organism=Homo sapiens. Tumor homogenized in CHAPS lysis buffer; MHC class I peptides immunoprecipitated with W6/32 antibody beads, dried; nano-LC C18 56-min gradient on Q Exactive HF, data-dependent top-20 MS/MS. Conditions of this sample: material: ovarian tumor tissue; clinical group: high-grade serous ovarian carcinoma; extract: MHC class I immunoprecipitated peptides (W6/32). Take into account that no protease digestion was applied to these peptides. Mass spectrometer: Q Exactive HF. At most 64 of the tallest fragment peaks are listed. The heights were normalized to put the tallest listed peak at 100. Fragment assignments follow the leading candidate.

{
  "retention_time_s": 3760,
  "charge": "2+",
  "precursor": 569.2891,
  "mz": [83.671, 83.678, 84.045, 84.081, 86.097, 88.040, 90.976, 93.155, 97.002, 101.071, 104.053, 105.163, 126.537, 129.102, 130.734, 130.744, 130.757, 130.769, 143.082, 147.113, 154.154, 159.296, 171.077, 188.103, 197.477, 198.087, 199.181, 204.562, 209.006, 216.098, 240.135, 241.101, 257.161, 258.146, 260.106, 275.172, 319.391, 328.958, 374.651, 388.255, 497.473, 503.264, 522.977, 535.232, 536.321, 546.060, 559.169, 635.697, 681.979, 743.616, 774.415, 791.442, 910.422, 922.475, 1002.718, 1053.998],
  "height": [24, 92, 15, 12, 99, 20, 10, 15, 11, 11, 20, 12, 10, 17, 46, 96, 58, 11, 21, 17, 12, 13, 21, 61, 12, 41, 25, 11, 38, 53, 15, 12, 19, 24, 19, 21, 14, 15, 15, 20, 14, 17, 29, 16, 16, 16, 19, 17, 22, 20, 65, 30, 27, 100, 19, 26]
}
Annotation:
84.045: imm. Q-NH3
84.081: imm. K-NH3
86.097: imm. L/I
101.071: imm. Q
104.053: imm. M
129.102: y1-H2O
147.113: y1
188.103: a2
198.087: b2-H2O
216.098: b2
257.161: y2-H2O
258.146: y2-NH3
275.172: y2
388.255: y3
503.264: y8-H2O(2+)
535.232: int MQQF
774.415: y6-NH3
791.442: y6
922.475: y7
Potential peptides:
#1 NTMQQFLQK: 99%
Mods: none
Elemental formula: C49H80N14O15S
Error: -1.0 ppm
Explained intensity: 43%
Source protein: Protein FAM50A (FAM50A, Q14320)
Residues: 221-229
Observed mass: 1136.564 Da
Residues the ladder does not order: N1-T2, Q4-F6